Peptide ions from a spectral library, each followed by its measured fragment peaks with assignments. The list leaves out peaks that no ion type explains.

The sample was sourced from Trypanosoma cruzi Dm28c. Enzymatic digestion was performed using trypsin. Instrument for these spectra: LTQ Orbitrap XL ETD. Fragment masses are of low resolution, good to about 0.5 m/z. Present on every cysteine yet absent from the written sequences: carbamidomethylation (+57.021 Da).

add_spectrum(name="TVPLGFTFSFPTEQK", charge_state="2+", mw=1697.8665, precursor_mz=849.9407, msms=[(602.53,134,"y5"),(732.61,52,"y6-NH3"),(749.87,999,"y13(2+) or y6"),(863.59,38,"b8"),(1084.82,38,"y9")])
Reliability: 95%